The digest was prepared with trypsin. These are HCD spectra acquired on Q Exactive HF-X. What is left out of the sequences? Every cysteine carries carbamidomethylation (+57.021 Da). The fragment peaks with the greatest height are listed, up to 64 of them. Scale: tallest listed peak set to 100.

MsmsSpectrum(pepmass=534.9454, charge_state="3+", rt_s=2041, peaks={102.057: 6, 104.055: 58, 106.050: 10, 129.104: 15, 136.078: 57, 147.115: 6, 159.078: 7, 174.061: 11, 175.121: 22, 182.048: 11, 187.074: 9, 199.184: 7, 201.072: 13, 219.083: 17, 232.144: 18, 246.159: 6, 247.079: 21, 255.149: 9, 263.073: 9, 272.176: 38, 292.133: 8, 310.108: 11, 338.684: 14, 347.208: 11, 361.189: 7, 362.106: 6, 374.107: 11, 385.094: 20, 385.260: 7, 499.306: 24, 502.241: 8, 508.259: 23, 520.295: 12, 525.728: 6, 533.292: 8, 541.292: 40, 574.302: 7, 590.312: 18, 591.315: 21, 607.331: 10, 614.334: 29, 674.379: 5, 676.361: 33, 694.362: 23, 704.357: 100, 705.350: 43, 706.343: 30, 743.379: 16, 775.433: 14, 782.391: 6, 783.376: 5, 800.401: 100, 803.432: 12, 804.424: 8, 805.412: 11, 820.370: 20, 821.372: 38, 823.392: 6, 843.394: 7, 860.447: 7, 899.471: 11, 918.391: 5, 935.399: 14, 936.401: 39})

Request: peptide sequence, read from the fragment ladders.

Given a precursor m/z of 534.9454 and a charge of 3+, the neutral mass equals 1601.814 Da.

Reading the y ions from the C-terminus, with water plus a proton (19.018) as the start:
y1 175.121: +156.103 = R
y2 272.176: +97.055 = P
y3 385.260: +113.084 = L/I
y4 499.306: +114.046 = N
y5 614.334: +115.028 = D
y6 743.379: +129.045 = E
y7 800.401: +57.022 = G
y8 899.471: +99.070 = V
Between the last y ion and the whole peptide (MH+): 703.35 = a gap, not read here

From a start of one proton (1.007), the b ions read from the N-terminal end:
b(n) 541.292: +540.285 = a gap, not read here
b(n) 704.357: +163.065 = Y
b(n) 803.432: +99.075 = V
b(n) 860.447: +57.015 = G

From these steps alone: [540.285]YVGEDNLPR. Read L as L or I.

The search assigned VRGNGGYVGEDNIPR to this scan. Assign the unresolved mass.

Gap 540.285 -> VRGNGG (540.277)
Total: 1601.791 Da calculated, 1601.814 Da from the precursor.

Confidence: confident
Labelled peaks: {"immonium E": 102.057, "immonium Y": 136.078, "GE-CO internal": 159.078, "y1": 175.121, "GE internal": 187.074, "y2-NH3": 255.149, "y2": 272.176, "y3": 385.260, "y4": 499.306, "b6": 541.292, "y5": 614.334, "a7": 676.361, "b7": 704.357, "b14-NH3++": 706.343, "y6": 743.379, "a8": 775.433, "y7-H2O": 782.391, "y7-NH3": 783.376, "y7": 800.401, "b8": 803.432, "b9": 860.447, "y8": 899.471}